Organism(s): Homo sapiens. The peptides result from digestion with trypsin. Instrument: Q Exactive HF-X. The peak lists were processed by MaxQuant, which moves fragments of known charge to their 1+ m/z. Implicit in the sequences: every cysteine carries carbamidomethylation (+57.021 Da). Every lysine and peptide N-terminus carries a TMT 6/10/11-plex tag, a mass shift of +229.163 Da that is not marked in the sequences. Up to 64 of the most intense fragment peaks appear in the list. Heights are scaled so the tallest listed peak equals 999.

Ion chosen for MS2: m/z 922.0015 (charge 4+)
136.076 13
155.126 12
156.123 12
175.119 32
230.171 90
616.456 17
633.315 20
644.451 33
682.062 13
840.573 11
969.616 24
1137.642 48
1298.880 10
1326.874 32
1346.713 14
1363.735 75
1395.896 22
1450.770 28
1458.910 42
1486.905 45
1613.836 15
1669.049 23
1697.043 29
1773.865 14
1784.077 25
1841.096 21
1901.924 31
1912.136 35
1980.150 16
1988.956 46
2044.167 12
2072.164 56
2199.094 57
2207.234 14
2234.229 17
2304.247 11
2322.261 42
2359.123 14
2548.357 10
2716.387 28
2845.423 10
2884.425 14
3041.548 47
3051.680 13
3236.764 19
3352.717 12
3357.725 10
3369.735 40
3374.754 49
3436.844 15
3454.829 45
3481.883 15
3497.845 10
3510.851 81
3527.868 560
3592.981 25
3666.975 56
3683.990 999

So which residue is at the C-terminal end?
The residue is arginine (R).

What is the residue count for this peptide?
24 residues long.

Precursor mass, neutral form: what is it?
Take the m/z, subtract 1.00728, multiply what remains by 4, and you get 3683.977 Da.

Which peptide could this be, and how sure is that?
GKPVEKCPLSGACYSPEFKGQICR - 99%

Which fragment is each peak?
136.076: immonium Y | 175.119: y1 | 230.171: whole tag | 616.456: a2 | 633.315: y5 | 644.451: b2 | 840.573: b4 | 969.616: b5 | 1137.642: y7 | 1298.880: a6 | 1326.874: b6 | 1346.713: y9-NH3 | 1363.735: y9 | 1450.770: y10 | 1458.910: a7 | 1486.905: b7 | 1613.836: y11 | 1669.049: a9 | 1697.043: b9 | 1773.865: y12 | 1784.077: b10 | 1841.096: b11 | 1901.924: y14 | 1912.136: b12 | 1988.956: y15 | 2044.167: a13 | 2072.164: b13 | 2199.094: y17 | 2304.247: b15-H2O | 2322.261: b15 | 2359.123: y18 | 2548.357: b17 | 2716.387: y19 | 2845.423: y20 | 3041.548: y22 | 3510.851: b23